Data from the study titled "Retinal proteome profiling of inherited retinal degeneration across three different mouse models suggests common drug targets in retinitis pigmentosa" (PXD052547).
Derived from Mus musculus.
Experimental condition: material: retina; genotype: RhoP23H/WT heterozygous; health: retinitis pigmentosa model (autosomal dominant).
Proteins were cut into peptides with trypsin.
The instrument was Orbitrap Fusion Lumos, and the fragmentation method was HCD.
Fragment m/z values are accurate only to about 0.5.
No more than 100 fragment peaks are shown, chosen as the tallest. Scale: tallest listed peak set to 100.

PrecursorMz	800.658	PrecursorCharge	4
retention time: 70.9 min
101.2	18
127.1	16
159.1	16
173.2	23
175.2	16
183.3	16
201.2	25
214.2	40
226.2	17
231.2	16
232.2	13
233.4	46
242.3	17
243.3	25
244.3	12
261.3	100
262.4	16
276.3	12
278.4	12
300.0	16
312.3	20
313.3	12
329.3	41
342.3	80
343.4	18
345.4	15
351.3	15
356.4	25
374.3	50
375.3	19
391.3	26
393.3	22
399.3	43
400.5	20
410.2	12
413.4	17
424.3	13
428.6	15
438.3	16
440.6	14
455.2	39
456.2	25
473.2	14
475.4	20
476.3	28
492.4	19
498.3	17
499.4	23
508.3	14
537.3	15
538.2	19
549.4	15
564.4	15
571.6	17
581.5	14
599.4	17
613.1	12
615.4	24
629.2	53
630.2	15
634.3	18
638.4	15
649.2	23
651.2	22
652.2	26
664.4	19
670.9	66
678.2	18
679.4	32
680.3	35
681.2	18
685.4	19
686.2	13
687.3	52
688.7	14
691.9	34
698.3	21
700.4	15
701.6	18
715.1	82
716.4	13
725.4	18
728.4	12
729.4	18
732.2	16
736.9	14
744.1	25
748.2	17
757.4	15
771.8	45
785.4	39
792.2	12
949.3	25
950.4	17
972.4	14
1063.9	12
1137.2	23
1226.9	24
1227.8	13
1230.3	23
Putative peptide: VNQIGSVTESLQAC[Carbamidomethyl]K[Carbamyl]LAQSNGWGVMVSHR (0.60); VNQIGSVTESIQAC[Carbamidomethyl]K[Carbamyl]LAQSNGWGVMVSHR (0.25)
Mass alone cannot separate the I and L versions.
Precursor neutral mass: 3198.603 Da
Ion assignments (first sequence): 715.1 = y13^2+; 342.3 = b3; 629.2 = y5; 771.8 = y14^2+; 399.3 = y3; 214.2 = b2; 455.2 = b4; 785.4 = y7; 679.4 = y12^2+; 615.4 = y11^2+; 698.3 = b7; 312.3 = y2; 498.3 = y4; 599.4 = b6; 438.3 = b4-NH3; 159.1 = imm(W); 175.2 = y1; 630.2 = y5 isotope; 728.4 = y6